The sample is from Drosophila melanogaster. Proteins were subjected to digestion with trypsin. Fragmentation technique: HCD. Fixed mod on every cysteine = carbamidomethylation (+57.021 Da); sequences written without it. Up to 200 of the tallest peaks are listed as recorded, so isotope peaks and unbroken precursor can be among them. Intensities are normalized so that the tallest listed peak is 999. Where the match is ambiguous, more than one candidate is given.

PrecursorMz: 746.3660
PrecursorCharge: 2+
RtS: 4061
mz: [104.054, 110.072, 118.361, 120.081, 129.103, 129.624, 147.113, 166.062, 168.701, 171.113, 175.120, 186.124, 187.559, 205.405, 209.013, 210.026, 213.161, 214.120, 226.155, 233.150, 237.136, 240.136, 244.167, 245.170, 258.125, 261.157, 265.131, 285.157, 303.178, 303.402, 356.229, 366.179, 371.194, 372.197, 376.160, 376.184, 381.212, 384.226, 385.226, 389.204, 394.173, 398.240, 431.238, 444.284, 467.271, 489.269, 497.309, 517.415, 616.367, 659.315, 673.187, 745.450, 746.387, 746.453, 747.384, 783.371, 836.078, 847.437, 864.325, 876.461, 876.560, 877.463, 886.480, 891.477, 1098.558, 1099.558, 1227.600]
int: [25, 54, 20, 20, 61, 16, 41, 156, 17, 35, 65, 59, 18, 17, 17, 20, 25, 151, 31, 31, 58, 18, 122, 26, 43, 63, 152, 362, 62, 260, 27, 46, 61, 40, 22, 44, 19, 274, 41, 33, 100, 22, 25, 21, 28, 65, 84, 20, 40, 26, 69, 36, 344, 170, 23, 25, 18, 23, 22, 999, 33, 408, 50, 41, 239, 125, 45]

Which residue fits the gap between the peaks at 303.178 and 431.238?
The separation is 128.060, consistent with glutamine (Q) at residue mass 128.059.

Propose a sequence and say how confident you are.
[Formyl]-HVEPDNEVIQQR (good, 85%)

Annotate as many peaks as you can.
m/z 1098.558: y(9)
m/z 166.062: b(1)
m/z 265.131: b(2)
m/z 1099.558: y(9) M+1
m/z 394.173: b(3)
m/z 175.120: y(1)
m/z 303.178: y(2)
m/z 237.136: a(2)
m/z 110.072: imm(H)
m/z 886.480: y(7)
m/z 366.179: a(3)
m/z 1227.600: y(10)
m/z 659.315: b(11)(2+)
m/z 431.238: y(3)
m/z 376.160: b(3)-H2O

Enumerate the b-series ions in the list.
b1, b2, b3 and b11.